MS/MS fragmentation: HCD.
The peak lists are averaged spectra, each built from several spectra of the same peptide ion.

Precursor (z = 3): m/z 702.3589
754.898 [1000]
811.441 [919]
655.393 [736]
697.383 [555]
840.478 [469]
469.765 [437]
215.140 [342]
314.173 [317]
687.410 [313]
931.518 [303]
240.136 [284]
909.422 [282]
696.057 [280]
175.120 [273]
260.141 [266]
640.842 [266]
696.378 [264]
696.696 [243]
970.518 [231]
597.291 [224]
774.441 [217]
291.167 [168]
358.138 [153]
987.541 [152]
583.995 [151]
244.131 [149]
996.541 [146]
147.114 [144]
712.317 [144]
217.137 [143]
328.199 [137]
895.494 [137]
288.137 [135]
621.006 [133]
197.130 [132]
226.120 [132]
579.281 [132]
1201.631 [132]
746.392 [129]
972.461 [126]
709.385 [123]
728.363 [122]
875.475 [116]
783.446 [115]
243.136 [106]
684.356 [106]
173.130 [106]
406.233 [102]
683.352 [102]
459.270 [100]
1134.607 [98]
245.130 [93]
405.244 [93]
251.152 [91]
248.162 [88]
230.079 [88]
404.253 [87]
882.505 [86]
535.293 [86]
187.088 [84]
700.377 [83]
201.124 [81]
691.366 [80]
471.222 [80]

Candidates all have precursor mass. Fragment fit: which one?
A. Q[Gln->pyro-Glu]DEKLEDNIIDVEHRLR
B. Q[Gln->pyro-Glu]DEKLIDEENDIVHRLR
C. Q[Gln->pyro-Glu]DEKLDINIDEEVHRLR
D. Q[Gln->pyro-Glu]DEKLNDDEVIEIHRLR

C = Q[Gln->pyro-Glu]DEKLDINIDEEVHRLR.

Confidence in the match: very high
Peak annotations:
y(12)++ 754.898
y(13)++ 811.441
y(11)++ 697.383
y(7)++ 469.765
y(1)+ 175.120
y(10)++ 640.842
b(5)+ 597.291
y(14)+++ 583.995
b(6)+ 712.317
b(5)-H2O+ 579.281
y(12)-NH3++ 746.392
y(6)++ 405.244